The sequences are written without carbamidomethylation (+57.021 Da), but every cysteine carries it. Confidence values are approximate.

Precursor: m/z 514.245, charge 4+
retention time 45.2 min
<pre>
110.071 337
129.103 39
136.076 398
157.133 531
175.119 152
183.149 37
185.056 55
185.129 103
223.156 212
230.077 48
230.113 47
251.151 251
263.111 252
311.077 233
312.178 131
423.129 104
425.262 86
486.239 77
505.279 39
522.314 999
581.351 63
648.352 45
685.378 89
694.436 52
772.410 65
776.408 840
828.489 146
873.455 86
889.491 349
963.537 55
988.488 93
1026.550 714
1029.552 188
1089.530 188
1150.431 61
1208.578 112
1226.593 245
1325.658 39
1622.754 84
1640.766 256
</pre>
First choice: AIDNGEEVHTDTSYPIHR
ID confidence: 0.99
Other candidates: nothing close
Molecular formula: C87H132N26O32
Calculated mass: 2052.9501 Da
Explained intensity: 57%
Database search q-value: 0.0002
Observed mass: 2052.951 Da
Order not shown by the fragments: A1-I2, D3-N4, G5-E7
Peak annotations: {"y(1)": 175.119, "y(2)": 312.178, "y(3)": 425.262, "y(4)": 522.314, "y(5)": 685.378, "y(6)": 772.410, "y(7)": 873.455, "y(8)": 988.488, "y(9)": 1089.530, "y(10)": 1226.593, "y(11)": 1325.658, "y(14)": 1640.766, "b(2)": 185.129, "y(10)-H2O": 1208.578, "y(14)-H2O": 1622.754, "a(2)": 157.133, "int(IH-CO)": 223.156, "int(DN)": 230.077, "int(IH)": 251.151, "imm H": 110.071, "imm Y": 136.076}

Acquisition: Cleavage enzyme: trypsin. Instrument of acquisition: Orbitrap Exploris 480.